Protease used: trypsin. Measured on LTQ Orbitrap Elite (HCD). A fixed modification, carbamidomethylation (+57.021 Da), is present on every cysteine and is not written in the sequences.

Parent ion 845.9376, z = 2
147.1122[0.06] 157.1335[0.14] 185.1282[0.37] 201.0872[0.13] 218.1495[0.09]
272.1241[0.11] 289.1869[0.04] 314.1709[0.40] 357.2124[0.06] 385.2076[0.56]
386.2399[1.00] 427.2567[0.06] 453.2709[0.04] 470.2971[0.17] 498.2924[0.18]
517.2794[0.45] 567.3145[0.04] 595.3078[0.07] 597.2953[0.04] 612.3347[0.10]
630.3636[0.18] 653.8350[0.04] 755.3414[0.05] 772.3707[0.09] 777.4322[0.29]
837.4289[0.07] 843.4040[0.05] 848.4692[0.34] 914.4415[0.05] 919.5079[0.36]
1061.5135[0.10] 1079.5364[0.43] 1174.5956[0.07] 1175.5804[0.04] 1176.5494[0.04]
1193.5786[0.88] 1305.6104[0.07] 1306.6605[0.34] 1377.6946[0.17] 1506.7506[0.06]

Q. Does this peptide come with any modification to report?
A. Negative.

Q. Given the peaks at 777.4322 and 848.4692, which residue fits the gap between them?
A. The gap is 71.0370, which matches alanine (A), residue mass 71.0371.

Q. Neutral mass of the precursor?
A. That works out to 1689.861 Da: (m/z − 1.00728) × 2.

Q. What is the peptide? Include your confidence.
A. {"LAEALNCAAFIMPAAK": "99%"}

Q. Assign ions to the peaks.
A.
147.1122 y(1)
157.1335 a(2)
185.1282 b(2)
201.0872 AE internal
218.1495 y(2)
272.1241 AEA internal
289.1869 y(3)
314.1709 b(3)
357.2124 a(4)
385.2076 b(4)
386.2399 y(4)
470.2971 a(5)
498.2924 b(5)
517.2794 y(5)
595.3078 b(6)-17
597.2953 y(11)(2+)
612.3347 b(6)
630.3636 y(6)
653.8350 y(12)(2+)
755.3414 b(7)-17
772.3707 b(7)
777.4322 y(7)
837.4289 p-17(2+)
843.4040 b(8)
848.4692 y(8)
914.4415 b(9)
919.5079 y(9)
1061.5135 b(10)
1079.5364 y(10)
1174.5956 b(11)
1176.5494 y(11)-17
1193.5786 y(11)
1306.6605 y(12)
1377.6946 y(13)
1506.7506 y(14)

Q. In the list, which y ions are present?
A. y1, y2, y3, y4, y5, y6, y7, y8, y9, y10, y11, y12, y13 and y14.